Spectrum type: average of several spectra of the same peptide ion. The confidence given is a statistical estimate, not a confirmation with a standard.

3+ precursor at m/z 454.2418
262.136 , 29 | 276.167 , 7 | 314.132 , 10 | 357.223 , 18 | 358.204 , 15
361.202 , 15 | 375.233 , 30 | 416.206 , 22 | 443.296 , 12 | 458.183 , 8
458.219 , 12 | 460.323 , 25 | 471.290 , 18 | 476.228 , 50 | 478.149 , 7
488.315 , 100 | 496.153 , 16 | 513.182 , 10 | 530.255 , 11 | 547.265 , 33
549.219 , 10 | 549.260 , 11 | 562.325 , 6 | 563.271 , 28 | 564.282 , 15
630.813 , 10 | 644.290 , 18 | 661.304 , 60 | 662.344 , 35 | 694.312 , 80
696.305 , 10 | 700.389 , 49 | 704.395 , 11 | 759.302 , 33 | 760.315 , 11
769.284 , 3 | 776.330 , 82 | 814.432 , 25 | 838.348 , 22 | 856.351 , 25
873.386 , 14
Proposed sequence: KFVLPDNADVDK - near certain
Elemental formula: C61H97N15O20; Monoisotopic mass: 1359.7034 Da; Explained intensity: 66%; Backbone bonds with an ion: 9 of 11; Residues the ladder does not order: K1-F2, D11-K12
Peak identities: 262.14 -> y2, 276.17 -> b2, 357.22 -> b3-H2O, 358.20 -> b3-NH3, 361.20 -> y3, 375.23 -> b3, 458.22 -> y4-H2O, 460.32 -> a4, 471.29 -> b4-NH3, 476.23 -> y4, 488.32 -> b4, 513.18 -> int PDNAD, 547.27 -> y5, 661.30 -> y6, 700.39 -> b6, 759.30 -> y7-NH3, 760.32 -> y7-NH3 isotope, 776.33 -> y7, 814.43 -> b7, 856.35 -> y8-NH3, 873.39 -> y8

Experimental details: Material from Zea mays was analysed. Acquired with CID fragmentation.